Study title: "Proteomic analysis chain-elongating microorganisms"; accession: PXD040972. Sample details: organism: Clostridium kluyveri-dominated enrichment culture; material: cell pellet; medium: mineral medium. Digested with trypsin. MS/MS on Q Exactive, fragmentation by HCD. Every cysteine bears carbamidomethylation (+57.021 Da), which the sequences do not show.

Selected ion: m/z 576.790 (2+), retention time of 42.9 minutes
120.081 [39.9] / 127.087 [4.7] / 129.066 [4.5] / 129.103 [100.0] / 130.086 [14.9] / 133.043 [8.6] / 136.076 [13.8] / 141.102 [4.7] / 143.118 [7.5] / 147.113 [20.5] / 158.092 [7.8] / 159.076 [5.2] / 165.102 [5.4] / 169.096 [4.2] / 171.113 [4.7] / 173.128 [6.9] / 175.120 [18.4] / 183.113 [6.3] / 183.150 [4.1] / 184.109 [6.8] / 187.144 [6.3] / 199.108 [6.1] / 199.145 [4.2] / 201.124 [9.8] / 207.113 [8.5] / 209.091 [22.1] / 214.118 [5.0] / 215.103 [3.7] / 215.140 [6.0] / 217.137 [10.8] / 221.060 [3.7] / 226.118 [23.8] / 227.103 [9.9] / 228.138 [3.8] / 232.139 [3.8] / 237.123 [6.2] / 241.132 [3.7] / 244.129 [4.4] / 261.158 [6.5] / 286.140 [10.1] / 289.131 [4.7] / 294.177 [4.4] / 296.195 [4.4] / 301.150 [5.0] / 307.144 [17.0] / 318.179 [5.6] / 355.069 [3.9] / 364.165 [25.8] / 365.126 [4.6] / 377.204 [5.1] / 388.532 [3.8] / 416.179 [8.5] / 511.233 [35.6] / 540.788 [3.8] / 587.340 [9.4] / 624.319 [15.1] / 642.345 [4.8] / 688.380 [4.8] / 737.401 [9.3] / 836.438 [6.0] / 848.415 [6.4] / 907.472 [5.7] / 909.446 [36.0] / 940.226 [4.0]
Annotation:
120.08  immonium F
129.10  y1-H2O
130.09  y1-NH3
133.04  immonium C(cam)
147.11  y1
226.12  b2-H2O
227.10  b2-NH3
244.13  b2
286.14  internal-GDL
289.13  y2-H2O
301.15  b3
307.14  y2
318.18  internal-IFG
364.17  y3
365.13  internal-FGC
416.18  b4
511.23  y4
624.32  y5
642.35  b6
737.40  y6
909.45  y8
Possible peptides:
- DKGDLIFGCK [99%]
Calculated mass: 1151.5645 Da
Backbone bonds with an ion: 8 of 9
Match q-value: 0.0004